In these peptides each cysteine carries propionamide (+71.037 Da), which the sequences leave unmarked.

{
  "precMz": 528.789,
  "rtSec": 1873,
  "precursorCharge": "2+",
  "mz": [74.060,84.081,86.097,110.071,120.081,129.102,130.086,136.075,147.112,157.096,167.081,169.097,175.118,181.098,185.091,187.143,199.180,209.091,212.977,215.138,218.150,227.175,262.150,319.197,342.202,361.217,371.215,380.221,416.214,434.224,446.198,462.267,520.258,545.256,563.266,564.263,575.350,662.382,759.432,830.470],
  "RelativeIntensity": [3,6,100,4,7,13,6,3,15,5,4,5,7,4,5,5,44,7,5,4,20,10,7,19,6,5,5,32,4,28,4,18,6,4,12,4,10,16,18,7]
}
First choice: EPAPSLTVSR
Assignment confidence: almost certain
Matched intensity: 54%
Backbone bonds with an ion: 8 of 9
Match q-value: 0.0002
Protein's organism: Bos taurus
Residues whose order the peaks leave open: E1-P2
Peak identities:
| m/z | ion |
|---|---|
| 86.097 | immonium L/I |
| 380.221 | y7^2 |
| 759.432 | y7 |
| 462.267 | y4 |
| 662.382 | y6 |
| 575.350 | y5 |
| 209.091 | b2-H2O |
| 830.470 | y8 |
| 175.118 | y1 |
| 262.150 | y2 |
| 169.097 | int. PA |
| 185.091 | int. PS |
| 361.217 | y3 |
| 371.215 | y7-H2O^2 |
| 157.096 | int. PS-CO |
| 187.143 | int. LT-CO |
| 167.081 | int. PS-H2O |
| 215.138 | int. LT |
| 74.060 | immonium T |

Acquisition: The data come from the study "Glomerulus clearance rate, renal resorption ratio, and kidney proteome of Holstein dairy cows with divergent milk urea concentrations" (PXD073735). The sample derives from Bos taurus. Recorded for this sample: strain: German Holstein; material: kidney cortex and medulla; medium: total mixed ration, 15% crude protein. Digestion enzyme: trypsin. Source instrument: Q Exactive HF.